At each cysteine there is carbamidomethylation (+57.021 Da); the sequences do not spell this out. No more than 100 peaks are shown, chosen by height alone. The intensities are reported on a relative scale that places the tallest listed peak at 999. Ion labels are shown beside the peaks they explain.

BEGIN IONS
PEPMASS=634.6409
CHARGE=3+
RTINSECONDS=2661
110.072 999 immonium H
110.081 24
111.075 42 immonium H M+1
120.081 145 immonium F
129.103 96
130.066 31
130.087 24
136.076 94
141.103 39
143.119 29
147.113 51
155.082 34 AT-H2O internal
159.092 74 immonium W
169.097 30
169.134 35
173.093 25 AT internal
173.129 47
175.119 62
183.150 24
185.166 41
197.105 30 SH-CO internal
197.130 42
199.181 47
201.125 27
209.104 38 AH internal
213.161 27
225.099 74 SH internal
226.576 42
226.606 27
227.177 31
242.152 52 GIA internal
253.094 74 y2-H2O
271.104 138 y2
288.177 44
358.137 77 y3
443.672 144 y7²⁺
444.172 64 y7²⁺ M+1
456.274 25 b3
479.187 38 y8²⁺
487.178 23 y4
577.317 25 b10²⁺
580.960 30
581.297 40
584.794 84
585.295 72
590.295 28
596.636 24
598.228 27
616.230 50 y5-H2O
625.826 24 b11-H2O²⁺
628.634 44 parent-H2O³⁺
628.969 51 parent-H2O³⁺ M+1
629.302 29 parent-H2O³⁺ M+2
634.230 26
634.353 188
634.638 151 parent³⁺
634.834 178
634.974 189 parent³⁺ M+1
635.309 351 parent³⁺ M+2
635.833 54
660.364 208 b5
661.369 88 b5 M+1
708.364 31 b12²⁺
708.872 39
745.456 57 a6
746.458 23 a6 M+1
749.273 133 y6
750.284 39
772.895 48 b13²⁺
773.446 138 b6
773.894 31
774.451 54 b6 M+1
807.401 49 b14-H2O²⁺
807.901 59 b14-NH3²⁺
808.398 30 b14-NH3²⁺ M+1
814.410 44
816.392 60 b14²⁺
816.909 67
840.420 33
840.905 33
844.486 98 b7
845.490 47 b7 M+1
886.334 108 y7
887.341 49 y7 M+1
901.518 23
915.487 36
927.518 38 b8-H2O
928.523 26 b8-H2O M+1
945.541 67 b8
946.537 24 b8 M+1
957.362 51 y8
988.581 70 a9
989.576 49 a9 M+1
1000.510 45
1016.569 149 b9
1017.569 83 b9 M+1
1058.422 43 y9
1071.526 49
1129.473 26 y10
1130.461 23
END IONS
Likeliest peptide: RIWFGIATAHDFESHD
Estimated confidence: high, 99%
PTMs: none | Formula: C87H120N24O25 | Calculated monoisotopic mass: 1900.8856 Da | Precursor error: +8.0 ppm | Bonds covered: 10 of 15 | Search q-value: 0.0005

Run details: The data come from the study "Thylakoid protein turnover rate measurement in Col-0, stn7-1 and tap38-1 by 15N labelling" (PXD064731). The sample analysed here came from Arabidopsis thaliana. Sample conditions: strain: Col-0; genotype: wild type; treatment: 15N metabolic labelling. The digesting enzyme was trypsin. MS instrument: Orbitrap Exploris 240 | fragmentation: HCD.